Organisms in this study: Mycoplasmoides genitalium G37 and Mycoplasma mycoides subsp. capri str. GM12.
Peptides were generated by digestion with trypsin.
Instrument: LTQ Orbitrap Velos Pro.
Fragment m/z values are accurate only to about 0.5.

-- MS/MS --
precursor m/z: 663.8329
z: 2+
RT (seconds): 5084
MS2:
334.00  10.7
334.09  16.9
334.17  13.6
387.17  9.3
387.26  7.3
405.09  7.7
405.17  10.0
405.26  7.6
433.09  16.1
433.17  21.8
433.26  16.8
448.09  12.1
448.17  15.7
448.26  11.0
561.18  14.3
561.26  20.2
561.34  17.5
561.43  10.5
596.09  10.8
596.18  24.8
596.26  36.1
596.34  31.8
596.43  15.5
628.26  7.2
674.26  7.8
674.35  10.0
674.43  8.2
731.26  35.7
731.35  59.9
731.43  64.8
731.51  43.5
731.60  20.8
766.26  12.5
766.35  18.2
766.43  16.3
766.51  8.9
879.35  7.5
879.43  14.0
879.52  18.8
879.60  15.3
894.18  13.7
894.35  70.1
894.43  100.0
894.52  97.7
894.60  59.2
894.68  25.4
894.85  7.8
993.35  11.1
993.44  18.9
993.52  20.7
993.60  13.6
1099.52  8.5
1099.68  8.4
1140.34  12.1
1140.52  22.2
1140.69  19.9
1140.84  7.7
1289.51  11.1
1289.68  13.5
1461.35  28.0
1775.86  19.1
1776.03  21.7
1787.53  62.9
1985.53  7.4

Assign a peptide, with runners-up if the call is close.
1. ADFVYGLIDDAK (prob. 99%)

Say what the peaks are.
{"y8": 894.43, "y7": 731.43, "b5": 596.26, "y10": 1140.52, "b4": 433.17, "y9": 993.52, "y5": 561.26, "b8": 879.52, "b7": 766.35, "b3": 334.09, "y4": 448.17, "a4": 405.17, "y6": 674.35, "y11 2+": 628.26}

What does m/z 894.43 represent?
Peak at m/z 894.43, assigned y8: the last 8 residues (YGLIDDAK), charge 1+.

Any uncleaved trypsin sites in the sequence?
None were missed.

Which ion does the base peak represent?
The annotation at m/z 894.43 is y8, which stands for the last 8 residues (YGLIDDAK), charge 1+.